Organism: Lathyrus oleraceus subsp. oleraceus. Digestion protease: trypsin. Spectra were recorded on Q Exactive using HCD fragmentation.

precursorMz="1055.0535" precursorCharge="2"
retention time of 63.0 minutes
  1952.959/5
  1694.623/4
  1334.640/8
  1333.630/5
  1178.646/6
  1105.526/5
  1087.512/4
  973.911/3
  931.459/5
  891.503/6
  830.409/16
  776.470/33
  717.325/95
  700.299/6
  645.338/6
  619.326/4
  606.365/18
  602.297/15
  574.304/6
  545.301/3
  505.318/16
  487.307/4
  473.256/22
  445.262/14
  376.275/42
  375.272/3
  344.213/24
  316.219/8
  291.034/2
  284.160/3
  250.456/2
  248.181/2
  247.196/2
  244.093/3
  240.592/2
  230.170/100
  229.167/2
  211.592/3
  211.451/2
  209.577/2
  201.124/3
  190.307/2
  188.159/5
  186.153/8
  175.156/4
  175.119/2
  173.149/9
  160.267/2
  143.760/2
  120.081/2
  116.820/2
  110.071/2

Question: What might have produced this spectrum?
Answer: [+229.1629]-NEEDITSSLDGLTEK[+229.1629] (99%)

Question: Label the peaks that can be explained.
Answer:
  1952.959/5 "?"
  1694.623/4 "?"
  1334.640/8 "b10 isotope"
  1333.630/5 "b10"
  1178.646/6 "y9"
  1105.526/5 "b8"
  1087.512/4 "b8-H2O"
  973.911/3 "?"
  931.459/5 "b6"
  891.503/6 "y6"
  830.409/16 "b5"
  776.470/33 "y5"
  717.325/95 "b4"
  700.299/6 "b4-NH3"
  645.338/6 "?"
  619.326/4 "?"
  606.365/18 "y3"
  602.297/15 "b3"
  574.304/6 "a3"
  545.301/3 "?"
  505.318/16 "y2"
  487.307/4 "y2-H2O"
  473.256/22 "b2"
  445.262/14 "a2"
  376.275/42 "y1"
  375.272/3 "?"
  344.213/24 "b1"
  316.219/8 "a1"
  291.034/2 "?"
  284.160/3 "?"
  250.456/2 "?"
  248.181/2 "?"
  247.196/2 "?"
  244.093/3 "?"
  240.592/2 "?"
  230.170/100 "intact tag"
  229.167/2 "?"
  211.592/3 "?"
  211.451/2 "?"
  209.577/2 "?"
  201.124/3 "int. SL"
  190.307/2 "?"
  188.159/5 "?"
  186.153/8 "?"
  175.156/4 "?"
  175.119/2 "?"
  173.149/9 "?"
  160.267/2 "?"
  143.760/2 "?"
  120.081/2 "?"
  116.820/2 "?"
  110.071/2 "?"

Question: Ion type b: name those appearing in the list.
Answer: b1, b2, b3, b4, b5, b6, b8 and b10.

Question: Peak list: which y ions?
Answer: y1, y2, y3, y5, y6 and y9.

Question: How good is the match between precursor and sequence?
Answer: The computed m/z is 1055.0518; the error is therefore +1.6 ppm.